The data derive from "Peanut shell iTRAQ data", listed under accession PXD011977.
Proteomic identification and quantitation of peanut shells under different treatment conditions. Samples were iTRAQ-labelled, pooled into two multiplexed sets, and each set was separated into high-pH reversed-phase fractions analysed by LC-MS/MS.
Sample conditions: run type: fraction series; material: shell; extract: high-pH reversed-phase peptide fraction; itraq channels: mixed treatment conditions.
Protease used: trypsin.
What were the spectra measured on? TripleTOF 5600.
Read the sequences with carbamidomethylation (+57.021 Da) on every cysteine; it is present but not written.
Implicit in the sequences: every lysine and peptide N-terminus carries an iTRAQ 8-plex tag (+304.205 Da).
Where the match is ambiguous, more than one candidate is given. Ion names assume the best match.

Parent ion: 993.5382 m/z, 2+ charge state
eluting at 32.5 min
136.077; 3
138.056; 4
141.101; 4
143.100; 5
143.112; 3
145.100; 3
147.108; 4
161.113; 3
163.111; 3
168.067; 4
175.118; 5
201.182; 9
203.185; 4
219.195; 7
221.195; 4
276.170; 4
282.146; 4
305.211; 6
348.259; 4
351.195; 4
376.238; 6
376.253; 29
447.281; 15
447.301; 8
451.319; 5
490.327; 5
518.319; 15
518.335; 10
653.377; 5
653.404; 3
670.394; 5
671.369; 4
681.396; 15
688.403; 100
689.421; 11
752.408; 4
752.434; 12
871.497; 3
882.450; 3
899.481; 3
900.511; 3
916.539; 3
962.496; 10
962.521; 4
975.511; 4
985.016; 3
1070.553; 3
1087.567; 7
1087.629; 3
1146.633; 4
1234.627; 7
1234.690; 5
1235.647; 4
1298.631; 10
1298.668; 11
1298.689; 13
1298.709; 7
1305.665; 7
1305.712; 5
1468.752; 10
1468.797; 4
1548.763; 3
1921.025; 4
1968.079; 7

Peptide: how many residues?
Peptide length = 16 residues.

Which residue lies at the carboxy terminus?
Arginine, symbol R.

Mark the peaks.
136.08 -> immonium Y; 175.12 -> y1; 276.17 -> y2; 305.21 -> tag ion; 348.26 -> a1; 376.25 -> b1; 447.28 -> b2; 490.33 -> a3; 518.32 -> b3; 670.39 -> y6-H2O; 671.37 -> y6-NH3; 681.40 -> b4; 688.40 -> y6; 752.43 -> b5; 871.50 -> a6; 899.48 -> b6; 985.02 -> precursor-NH3(2+); 1070.55 -> b8; 1087.57 -> y10; 1234.63 -> y11; 1298.67 -> b10; 1305.67 -> y12; 1468.75 -> y13

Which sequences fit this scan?
AAAYAFGNIDPTTITR
Chance of being right: 99%

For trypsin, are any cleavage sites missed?
Zero missed sites.